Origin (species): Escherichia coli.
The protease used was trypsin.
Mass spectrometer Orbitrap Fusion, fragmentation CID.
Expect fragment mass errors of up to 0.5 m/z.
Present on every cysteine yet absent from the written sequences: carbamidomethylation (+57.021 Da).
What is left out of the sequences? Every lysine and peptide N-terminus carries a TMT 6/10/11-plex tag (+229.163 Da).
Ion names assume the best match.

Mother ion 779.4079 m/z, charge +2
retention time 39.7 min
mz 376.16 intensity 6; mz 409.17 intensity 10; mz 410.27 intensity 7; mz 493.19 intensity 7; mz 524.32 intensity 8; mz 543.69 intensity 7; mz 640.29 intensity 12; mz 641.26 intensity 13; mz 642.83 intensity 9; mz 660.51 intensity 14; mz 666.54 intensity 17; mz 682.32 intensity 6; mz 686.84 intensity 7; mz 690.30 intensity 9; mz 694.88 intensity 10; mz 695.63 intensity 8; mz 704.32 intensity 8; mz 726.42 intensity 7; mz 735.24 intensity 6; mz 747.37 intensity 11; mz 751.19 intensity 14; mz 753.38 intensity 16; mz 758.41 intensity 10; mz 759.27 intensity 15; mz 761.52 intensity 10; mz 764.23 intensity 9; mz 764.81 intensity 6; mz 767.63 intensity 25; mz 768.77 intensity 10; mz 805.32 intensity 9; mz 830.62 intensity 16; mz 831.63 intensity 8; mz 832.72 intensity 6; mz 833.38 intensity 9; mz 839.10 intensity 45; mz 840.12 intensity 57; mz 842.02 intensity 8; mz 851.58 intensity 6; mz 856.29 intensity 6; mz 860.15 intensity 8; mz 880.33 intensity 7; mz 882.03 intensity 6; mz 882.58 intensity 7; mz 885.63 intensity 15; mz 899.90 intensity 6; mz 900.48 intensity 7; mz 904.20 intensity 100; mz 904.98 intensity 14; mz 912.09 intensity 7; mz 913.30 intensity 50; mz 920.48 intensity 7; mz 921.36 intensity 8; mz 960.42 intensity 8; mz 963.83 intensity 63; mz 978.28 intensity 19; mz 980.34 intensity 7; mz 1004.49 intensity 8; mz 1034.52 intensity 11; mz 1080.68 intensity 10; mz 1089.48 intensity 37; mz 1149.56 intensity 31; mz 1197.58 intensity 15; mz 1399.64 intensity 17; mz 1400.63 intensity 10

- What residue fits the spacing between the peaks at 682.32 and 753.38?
  The two peaks differ by 71.06; this matches alanine (A), residue mass 71.04.

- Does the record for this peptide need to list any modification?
  None.

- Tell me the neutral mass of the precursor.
  By the relation M = (m/z − 1.00728) × 2, M is 1556.801 Da.

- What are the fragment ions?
  y3+ +FSR at 409.17; y7+ at 805.32; y11+ at 1197.58; b4+ at 682.32; b5+ +A at 753.38; b7+ +PA at 921.36; b9+ +LD at 1149.56; y6-H2O+ at 690.30; b5-H2O+ at 735.24; b2+ or y4+ at 524.32; y10+ or b8+ at 1034.52

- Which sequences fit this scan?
  MYASAPALDFSR
ID confidence: 0.99
Next best: nothing close

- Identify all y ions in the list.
  y3, y7 and y11.

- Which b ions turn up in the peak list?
  b4, b5, b7 and b9.

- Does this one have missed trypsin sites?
  None were missed.